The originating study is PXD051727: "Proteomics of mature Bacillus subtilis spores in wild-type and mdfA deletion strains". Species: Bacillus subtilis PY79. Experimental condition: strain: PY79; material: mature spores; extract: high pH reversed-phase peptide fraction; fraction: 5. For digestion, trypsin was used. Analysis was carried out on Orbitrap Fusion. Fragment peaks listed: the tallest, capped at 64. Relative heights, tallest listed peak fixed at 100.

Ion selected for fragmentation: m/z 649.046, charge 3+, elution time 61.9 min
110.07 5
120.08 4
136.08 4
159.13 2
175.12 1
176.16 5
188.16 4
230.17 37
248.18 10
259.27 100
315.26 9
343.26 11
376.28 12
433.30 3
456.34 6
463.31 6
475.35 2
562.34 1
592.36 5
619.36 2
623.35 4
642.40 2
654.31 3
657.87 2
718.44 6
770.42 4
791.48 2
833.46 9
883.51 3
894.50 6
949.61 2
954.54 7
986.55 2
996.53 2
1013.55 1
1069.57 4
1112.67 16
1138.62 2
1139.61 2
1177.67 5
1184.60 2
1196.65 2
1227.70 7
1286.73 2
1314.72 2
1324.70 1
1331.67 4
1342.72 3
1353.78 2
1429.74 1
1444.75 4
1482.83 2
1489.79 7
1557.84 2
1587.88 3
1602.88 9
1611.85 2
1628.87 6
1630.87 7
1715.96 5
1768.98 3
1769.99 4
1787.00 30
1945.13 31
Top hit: (tmt)-IIFDDYK(tmt)ESK(tmt) (secure, 99%)
PTMs: a TMT 6/10/11-plex tag on the N-terminus, a TMT 6/10/11-plex tag on K7 and a TMT 6/10/11-plex tag on K10; Calculated monoisotopic mass: 1944.1177 Da; Share of listed intensity explained: 42%; Measured neutral mass: 1944.116 Da; Residues the ladder does not order: none
Ions assigned: 120.08 F immonium, 136.08 Y immonium, 230.17 intact tag, 315.26 a1, 343.26 b1, 376.28 y1, 456.34 b2, 463.31 y2, 592.36 y3, 718.44 b4, 833.46 b5, 949.61 y4, 996.53 b6, 1112.67 y5, 1227.70 y6, 1342.72 y7, 1353.78 b7, 1482.83 b8, 1489.79 y8, 1602.88 y9, 1945.13 precursor